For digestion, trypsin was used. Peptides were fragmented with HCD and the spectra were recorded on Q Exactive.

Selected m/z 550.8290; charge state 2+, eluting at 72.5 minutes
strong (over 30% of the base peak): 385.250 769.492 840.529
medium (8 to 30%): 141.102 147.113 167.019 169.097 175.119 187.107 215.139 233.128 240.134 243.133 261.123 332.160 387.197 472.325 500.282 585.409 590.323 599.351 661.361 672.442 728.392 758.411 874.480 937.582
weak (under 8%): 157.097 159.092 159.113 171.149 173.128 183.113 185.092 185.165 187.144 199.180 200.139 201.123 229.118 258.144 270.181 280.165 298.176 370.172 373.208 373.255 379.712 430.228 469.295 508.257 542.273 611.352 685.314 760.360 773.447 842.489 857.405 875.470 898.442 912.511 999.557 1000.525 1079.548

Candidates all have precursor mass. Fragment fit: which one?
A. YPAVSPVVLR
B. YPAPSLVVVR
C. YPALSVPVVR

YPAPSLVVVR, labeled B.

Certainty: 0.99
Annotation: 141.102 (int(PA-CO)), 157.097 (int(PS-CO)), 169.097 (int(PA)), 173.128 (int(SL-CO)), 175.119 (y1), 183.113 (int(SL-H2O)), 185.092 (int(PS)), 201.123 (int(SL)), 233.128 (a2), 261.123 (b2), 280.165 (int(PSL-H2O)), 298.176 (int(PSL)), 332.160 (b3), 373.255 (y3), 385.250 (y7²⁺), 469.295 (y9²⁺), 472.325 (y4), 585.409 (y5), 672.442 (y6), 728.392 (b7), 769.492 (y7), 840.529 (y8), 937.582 (y9)
Another precursor seems to contribute: VSALEVLPDR, charge 2, m/z 549.81; its peaks: 187.107 (b2), 258.144 (b3), 387.197 (y3), 500.282 (y4), 599.351 (y5), 912.511 (y8)